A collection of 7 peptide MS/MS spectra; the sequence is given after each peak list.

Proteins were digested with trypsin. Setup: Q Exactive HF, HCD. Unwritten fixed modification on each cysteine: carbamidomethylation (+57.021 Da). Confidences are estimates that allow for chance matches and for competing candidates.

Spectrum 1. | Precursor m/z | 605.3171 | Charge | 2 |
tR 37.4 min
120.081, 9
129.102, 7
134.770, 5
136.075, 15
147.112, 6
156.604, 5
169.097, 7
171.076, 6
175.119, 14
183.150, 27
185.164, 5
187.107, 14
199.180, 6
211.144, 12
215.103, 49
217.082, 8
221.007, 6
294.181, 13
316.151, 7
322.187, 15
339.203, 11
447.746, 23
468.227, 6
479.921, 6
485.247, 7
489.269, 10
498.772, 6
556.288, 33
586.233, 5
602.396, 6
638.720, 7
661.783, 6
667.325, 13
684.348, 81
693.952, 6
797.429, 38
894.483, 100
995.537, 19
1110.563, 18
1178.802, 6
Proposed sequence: VDTPLQAYFR
Confidence: very high, 99%
Calculated mass: 1208.6190 Da; Precursor error: +0.6 ppm; Bonds covered: 9 of 9; Order not fixed by the main ion series: none
Assigned peaks:
- 120.081: imm. F
- 136.075: imm. Y
- 175.119: y1+
- 183.150: int(PL-CO)
- 187.107: a2+
- 211.144: int(PL)
- 215.103: b2+
- 217.082: int(DT)
- 316.151: b3+
- 322.187: y2+
- 339.203: int(PLQ)
- 447.746: y7++
- 468.227: y3-NH3+
- 485.247: y3+
- 489.269: y8-H2O++
- 556.288: y4+
- 667.325: y5-NH3+
- 684.348: y5+
- 797.429: y6+
- 894.483: y7+
- 995.537: y8+
- 1110.563: y9+

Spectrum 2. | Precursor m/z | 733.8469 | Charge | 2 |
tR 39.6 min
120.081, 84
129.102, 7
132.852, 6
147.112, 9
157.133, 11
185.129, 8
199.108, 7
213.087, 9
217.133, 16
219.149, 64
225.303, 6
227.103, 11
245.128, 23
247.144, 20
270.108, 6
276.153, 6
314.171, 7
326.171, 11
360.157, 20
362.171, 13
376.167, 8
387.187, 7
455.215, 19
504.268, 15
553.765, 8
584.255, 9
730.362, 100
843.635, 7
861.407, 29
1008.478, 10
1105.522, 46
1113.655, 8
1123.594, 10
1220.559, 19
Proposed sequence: FVDPFMPEVEEK
Confidence: very high, 99%
Calculated mass: 1465.6799 Da; Precursor error: -0.5 ppm; Bonds covered: 8 of 11; Order not fixed by the main ion series: F1-V2, P7-E8, V9-E10
Assigned peaks:
- 120.081: imm. F
- 129.102: y1-H2O+
- 147.112: y1+
- 199.108: int(PE-CO)
- 213.087: int(DP)
- 217.133: int(PF-CO)
- 219.149: a2+
- 227.103: int(PE)
- 245.128: int(PF)
- 247.144: b2+
- 276.153: y2+
- 326.171: int(PEV)
- 360.157: int(DPF)
- 362.171: b3+
- 376.167: int(PFM)
- 387.187: y3-H2O+
- 455.215: int(PEVE)
- 504.268: y4+
- 584.255: int(PEVEE)
- 730.362: y6+
- 861.407: y7+
- 1008.478: y8+
- 1105.522: y9+
- 1220.559: y10+

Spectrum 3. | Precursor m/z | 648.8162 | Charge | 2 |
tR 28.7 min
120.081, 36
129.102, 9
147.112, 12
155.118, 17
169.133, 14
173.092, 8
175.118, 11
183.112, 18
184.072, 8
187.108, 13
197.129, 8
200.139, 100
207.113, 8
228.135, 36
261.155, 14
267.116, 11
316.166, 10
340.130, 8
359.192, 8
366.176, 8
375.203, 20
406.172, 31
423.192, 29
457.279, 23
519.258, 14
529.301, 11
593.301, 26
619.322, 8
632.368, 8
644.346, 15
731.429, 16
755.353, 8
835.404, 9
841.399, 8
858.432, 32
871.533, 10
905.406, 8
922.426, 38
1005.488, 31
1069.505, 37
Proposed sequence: NLFSNQGIM[+15.9949]EK
Confidence: very high, 99%
Calculated mass: 1295.6180 Da; Precursor error: -0.1 ppm; Bonds covered: 6 of 10; Order not fixed by the main ion series: N1-L2, N5-Q6, G7-I8, M9-E10
Assigned peaks:
- 120.081: imm. F
- 129.102: y1-H2O+
- 147.112: y1+
- 200.139: a2+
- 228.135: b2+
- 359.192: y3-CH4SO+
- 375.203: b3+
- 423.192: y3+
- 519.258: y4-NH3+
- 529.301: y5-CH4SO+
- 593.301: y5+
- 835.404: y7+
- 858.432: y8-CH4SO+
- 905.406: y8-NH3+
- 922.426: y8+
- 1069.505: y9+

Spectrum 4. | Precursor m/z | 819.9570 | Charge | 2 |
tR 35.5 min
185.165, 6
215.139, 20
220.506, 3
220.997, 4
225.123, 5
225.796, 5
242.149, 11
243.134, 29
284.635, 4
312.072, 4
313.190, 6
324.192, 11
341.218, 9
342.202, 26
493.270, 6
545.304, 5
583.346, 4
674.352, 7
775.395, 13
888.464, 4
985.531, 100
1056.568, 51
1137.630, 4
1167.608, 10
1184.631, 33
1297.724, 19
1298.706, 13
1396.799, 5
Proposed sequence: EIVLQAPITEEQIR
Confidence: very high, 99%
Calculated mass: 1637.8988 Da; Precursor error: +0.4 ppm; Bonds covered: 8 of 13; Order not fixed by the main ion series: E1-I2, P7-I8, E11-R14
Assigned peaks:
- 215.139: a2+
- 225.123: b2-H2O+
- 242.149: int(LQ)
- 243.134: b2+
- 313.190: int(LQA)
- 324.192: b3-H2O+
- 341.218: int(VLQ)
- 342.202: b3+
- 493.270: y8++
- 545.304: y4+
- 583.346: b5+
- 674.352: y5+
- 775.395: y6+
- 985.531: y8+
- 1056.568: y9+
- 1167.608: y10-NH3+
- 1184.631: y10+

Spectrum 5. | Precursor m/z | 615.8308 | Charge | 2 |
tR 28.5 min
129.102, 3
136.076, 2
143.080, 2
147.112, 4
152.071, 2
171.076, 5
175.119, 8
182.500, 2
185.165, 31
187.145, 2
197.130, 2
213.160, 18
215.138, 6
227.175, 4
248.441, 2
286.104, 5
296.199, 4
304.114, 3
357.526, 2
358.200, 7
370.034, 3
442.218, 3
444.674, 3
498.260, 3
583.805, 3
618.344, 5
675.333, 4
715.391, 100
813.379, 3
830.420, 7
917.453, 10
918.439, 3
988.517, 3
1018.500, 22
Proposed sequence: VLTSDPGMGVVR
Confidence: very high, 99%
Calculated mass: 1229.6438 Da; Precursor error: +2.6 ppm; Bonds covered: 6 of 11; Order not fixed by the main ion series: V1-L2, G7-V11
Assigned peaks:
- 175.119: y1+
- 185.165: a2+
- 187.145: int(LT-CO)
- 197.130: int(LT-H2O)
- 213.160: b2+
- 215.138: int(LT)
- 286.104: int(TSD-H2O)
- 296.199: b3-H2O+
- 304.114: int(TSD)
- 358.200: y7++
- 498.260: b5-H2O+
- 618.344: y6+
- 715.391: y7+
- 830.420: y8+
- 917.453: y9+
- 1018.500: y10+

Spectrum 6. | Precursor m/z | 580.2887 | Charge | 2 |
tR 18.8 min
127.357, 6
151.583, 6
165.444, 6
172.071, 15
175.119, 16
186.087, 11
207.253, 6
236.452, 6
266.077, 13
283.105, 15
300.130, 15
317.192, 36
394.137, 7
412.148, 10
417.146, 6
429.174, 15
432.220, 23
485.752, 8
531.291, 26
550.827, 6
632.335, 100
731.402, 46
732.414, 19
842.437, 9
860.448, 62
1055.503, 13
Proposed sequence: NGQEVTVDAAR
Confidence: very high, 99%
Calculated mass: 1158.5629 Da; Precursor error: -0.1 ppm; Bonds covered: 8 of 10; Order not fixed by the main ion series: N1-G2
Assigned peaks:
- 172.071: b2+
- 175.119: y1+
- 186.087: int(GQ)
- 283.105: b3-NH3+
- 300.130: b3+
- 317.192: y3+
- 412.148: b4-NH3+
- 429.174: b4+
- 432.220: y4+
- 485.752: y9-H2O++
- 531.291: y5+
- 632.335: y6+
- 731.402: y7+
- 842.437: y8-H2O+
- 860.448: y8+

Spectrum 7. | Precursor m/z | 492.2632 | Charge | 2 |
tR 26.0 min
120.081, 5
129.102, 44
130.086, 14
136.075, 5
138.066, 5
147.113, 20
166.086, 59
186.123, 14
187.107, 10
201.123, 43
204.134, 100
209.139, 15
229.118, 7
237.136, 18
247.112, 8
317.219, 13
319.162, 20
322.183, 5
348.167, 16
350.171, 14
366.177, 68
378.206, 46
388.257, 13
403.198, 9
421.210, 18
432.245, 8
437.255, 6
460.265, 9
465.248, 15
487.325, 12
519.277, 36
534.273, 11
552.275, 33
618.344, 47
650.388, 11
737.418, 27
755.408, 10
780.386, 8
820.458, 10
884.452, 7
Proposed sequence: DLHVSIDGK
Confidence: very high, 99%
Calculated mass: 982.5084 Da; Precursor error: +3.5 ppm; Bonds covered: 7 of 8; Order not fixed by the main ion series: D1-L2
Assigned peaks:
- 129.102: y1-H2O+
- 130.086: y1-NH3+
- 147.113: y1+
- 186.123: y2-H2O+
- 187.107: y2-NH3+
- 201.123: a2+
- 204.134: y2+
- 209.139: int(HV-CO)
- 229.118: b2+
- 237.136: int(HV)
- 319.162: y3+
- 348.167: b3-H2O+
- 366.177: b3+
- 378.206: y7++
- 432.245: y4+
- 465.248: b4+
- 519.277: y5+
- 534.273: b5-H2O+
- 552.275: b5+
- 618.344: y6+
- 755.408: y7+
- 780.386: b7+